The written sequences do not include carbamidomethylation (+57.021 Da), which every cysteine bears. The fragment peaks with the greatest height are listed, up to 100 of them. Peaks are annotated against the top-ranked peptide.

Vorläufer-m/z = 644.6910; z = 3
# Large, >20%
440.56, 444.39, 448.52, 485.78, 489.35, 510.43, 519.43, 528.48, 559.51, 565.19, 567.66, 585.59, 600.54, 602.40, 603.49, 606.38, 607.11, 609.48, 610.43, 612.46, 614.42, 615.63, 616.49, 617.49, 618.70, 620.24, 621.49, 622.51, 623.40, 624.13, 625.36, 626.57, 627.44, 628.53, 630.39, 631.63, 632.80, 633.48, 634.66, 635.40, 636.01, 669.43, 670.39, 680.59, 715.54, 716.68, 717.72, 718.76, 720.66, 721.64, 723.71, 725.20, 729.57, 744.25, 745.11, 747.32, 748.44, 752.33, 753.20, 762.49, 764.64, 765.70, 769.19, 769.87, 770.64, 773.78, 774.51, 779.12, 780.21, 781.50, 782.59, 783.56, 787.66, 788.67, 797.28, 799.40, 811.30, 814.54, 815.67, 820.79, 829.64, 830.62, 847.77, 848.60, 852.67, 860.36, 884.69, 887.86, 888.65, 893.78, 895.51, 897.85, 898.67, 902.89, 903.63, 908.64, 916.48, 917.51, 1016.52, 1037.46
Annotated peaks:
519.43 → b10++
612.46 → y5
626.57 → y12++
632.80 → b12++
669.43 → y6
670.39 → y6 isotope
729.57 → b14++
752.33 → b7
779.12 → b15++
782.59 → y7
783.56 → y7 isotope
829.64 → b16++
847.77 → y16++
893.78 → b17++
895.51 → y8
1037.46 → b10
Best candidate: HTSLLEADAVLLGHVTQK (prob. 99%)
Modified residues: none
Formula: C85H142N24O27
Precursor mass error: +1.8 ppm
Intensity explained: 21%
Species: Magallana gigas
Measured neutral mass: 1931.051 Da
Stretches of unproven order: H1-T2, S3-E6, D8-V10

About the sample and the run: The sample is from Magallana gigas. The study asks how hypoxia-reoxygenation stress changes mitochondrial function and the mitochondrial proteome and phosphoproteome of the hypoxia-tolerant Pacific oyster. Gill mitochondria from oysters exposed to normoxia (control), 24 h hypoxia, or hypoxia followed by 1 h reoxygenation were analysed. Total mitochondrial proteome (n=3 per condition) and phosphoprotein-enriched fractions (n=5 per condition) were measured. Conditions of this sample: material: gill mitochondria; extract: phosphoprotein-enriched mitochondrial proteins. The digesting enzyme was trypsin. MS2 fragmentation method: CID. MS2 resolution: low (0.5 m/z tolerance).